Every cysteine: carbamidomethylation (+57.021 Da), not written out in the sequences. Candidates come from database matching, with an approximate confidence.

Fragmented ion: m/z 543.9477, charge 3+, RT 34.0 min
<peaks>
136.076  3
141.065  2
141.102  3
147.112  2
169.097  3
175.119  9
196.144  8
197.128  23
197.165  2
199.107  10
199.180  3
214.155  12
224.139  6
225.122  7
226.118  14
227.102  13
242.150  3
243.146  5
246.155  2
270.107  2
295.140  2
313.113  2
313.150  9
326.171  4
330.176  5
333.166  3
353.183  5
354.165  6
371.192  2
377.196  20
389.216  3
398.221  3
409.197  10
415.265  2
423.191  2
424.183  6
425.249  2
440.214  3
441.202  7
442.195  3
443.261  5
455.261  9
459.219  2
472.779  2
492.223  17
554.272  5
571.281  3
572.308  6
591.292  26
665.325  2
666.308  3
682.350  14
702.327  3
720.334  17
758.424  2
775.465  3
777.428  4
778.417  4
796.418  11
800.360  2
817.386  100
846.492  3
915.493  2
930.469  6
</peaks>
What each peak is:
m/z 175.12: y1+ +R
m/z 246.16: y2+ +A
m/z 377.20: y3+ +M
m/z 492.22: y4+ +D
m/z 591.29: y5+ +V
m/z 720.33: y6+ +E
m/z 817.39: y7+ +P
m/z 409.20: y7++
m/z 930.47: y8+ +I
m/z 242.15: b2+ +QL
m/z 371.19: b3+ +E
m/z 702.33: y6-H2O+
m/z 800.36: y7-NH3+
m/z 224.14: b2-H2O+
m/z 225.12: b2-NH3+
m/z 353.18: b3-H2O+
m/z 354.17: b3-NH3+
m/z 440.21: b4-H2O+
m/z 441.20: b4-NH3+
m/z 682.35: b6-H2O+
m/z 796.42: b7-NH3+
m/z 398.22: b7-H2O++
m/z 214.16: a2+
m/z 199.11: internal PE-CO
m/z 227.10: internal PE
m/z 243.15: internal NK
m/z 326.17: internal PEV
m/z 330.18: internal SNK
m/z 443.26: internal SNKI
m/z 459.22: internal ESNK
First choice: QLESNKIPEVDMAR
Match confidence: 99%
Molecular formula: C68H116N20O24S | Monoisotopic mass: 1628.8192 Da | Precursor mass error: +1.3 ppm | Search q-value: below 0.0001 | Observed mass: 1628.821 Da | Residues whose order the peaks leave open: Q1-L2, S4-K6

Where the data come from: Organism: Mus musculus. Digestion was done with trypsin. The fragmentation method was HCD, and the measurements were made on Q Exactive.